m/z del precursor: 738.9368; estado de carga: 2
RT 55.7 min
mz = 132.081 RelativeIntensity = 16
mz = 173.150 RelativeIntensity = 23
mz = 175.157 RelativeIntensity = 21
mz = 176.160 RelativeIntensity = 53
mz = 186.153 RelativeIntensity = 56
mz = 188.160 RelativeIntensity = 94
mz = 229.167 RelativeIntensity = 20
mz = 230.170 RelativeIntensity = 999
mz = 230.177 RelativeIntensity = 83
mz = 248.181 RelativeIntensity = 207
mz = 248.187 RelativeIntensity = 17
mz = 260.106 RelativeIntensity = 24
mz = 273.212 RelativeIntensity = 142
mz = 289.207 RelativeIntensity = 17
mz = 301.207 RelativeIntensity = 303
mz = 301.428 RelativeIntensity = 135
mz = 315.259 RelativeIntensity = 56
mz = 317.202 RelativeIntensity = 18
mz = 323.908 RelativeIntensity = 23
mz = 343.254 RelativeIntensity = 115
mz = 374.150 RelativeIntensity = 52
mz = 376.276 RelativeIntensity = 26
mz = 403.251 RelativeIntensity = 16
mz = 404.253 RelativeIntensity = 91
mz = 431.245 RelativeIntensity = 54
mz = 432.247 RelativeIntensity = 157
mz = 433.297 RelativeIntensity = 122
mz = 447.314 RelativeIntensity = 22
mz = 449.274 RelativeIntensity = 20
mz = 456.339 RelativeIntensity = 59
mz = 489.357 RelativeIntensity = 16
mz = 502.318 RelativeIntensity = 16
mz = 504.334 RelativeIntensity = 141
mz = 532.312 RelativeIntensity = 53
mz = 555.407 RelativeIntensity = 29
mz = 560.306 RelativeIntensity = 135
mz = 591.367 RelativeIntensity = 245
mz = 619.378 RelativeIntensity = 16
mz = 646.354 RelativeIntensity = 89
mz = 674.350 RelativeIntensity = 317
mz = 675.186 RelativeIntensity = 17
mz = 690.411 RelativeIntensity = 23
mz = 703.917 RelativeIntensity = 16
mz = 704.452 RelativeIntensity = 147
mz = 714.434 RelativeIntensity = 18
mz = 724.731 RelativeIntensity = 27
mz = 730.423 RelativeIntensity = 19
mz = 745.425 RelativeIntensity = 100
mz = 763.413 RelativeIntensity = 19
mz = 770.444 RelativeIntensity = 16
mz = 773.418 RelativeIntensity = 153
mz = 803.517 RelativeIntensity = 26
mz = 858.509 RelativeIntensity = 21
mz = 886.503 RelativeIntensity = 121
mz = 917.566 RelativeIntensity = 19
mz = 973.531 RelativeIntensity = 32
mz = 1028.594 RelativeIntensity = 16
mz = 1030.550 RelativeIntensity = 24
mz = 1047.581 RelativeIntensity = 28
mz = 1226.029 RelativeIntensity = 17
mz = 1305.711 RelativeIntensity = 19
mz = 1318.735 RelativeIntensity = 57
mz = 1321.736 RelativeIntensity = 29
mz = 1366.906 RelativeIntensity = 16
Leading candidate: [TMT6plex]-AMQNVLSGK[TMT6plex]A
Reliability: high, 99%
PTMs: a TMT 6/10/11-plex tag on the N-terminus and a TMT 6/10/11-plex tag on K9
Explained intensity: 68%
Bonds covered: 8 of 9
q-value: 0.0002
From protein: NADH dehydrogenase [ubiquinone] 1 alpha subcomplex subunit 2 (Ndufa2, Q9CQ75)
Position in protein: 90-99
Species: Mus musculus
Residues whose order the peaks leave open: K9-A10
What each peak is: 230.170 tag ion, 260.106 internal MQ, 273.212 a1, 301.207 b1, 374.150 internal MQN, 404.253 a2, 432.247 b2, 447.314 y2, 502.318 internal SGK[TMT6plex], 504.334 y3, 532.312 a3, 560.306 b3, 591.367 y4, 646.354 a4, 674.350 b4, 704.452 y5, 730.423 p-NH3++, 745.425 a5, 773.418 b5, 803.517 y6, 858.509 a6, 886.503 b6, 917.566 y7, 973.531 b7, 1028.594 y8-NH3, 1030.550 b8

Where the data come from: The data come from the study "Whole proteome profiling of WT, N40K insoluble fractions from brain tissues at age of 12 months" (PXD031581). Sample from Mus musculus. Conditions of this sample: run type: fraction series; material: hippocampus; time: 12 months of age; extract: RIPA-insoluble fraction (8 M urea, 2% SDS); tmt mix: wild type and N40K transgenic; fraction: 25. Protease used: trypsin. Note that the data were acquired on Q Exactive HF with HCD fragmentation.